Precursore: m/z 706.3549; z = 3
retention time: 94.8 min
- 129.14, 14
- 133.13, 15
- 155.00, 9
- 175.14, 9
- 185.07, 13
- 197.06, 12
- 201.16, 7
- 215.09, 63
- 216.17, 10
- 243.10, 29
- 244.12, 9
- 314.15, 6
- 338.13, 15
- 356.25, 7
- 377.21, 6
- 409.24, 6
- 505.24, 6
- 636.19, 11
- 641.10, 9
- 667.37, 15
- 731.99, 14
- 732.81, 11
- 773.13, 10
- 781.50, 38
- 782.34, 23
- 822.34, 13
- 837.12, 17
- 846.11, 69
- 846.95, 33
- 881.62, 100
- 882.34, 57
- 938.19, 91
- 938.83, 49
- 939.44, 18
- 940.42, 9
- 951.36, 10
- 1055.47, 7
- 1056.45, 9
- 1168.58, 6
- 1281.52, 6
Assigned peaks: y_1 175.14 | y_3 377.21 | y_4 505.24 | y_5 636.19 | y_7 822.34 | y_11²⁺ 667.37 | y_12²⁺ 731.99 | y_13²⁺ 781.50 | y_14²⁺ 846.11 | y_15²⁺ 881.62 | y_16²⁺ 938.19 | b_2 243.10 | b_3 356.25 | y_14-H2O²⁺ 837.12 | b_3-H2O 338.13 | b_4-H2O 409.24 | a_2 215.09
Sequences that fit:
* EILAEVERNLQDAMQVCR, probability 99%
Chemical formula: C87H149N27O30S2
Calculated monoisotopic mass: 2116.0405 Da
Mass error: +1.1 ppm
Matched intensity: 59%
Backbone bonds with an ion: 11 of 17
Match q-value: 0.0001
Neutral mass: 2116.043 Da

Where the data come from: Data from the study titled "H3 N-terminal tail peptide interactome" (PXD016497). Organism(s): Xenopus laevis. The sample: material: egg extract; extract: biotinylated H3.3 N-terminal tail peptide pull-down, streptavidin beads. The sample was digested using trypsin. Mass spectrometer Orbitrap Fusion, fragmentation HCD. The fragment scans are low resolution (about ±0.5 m/z).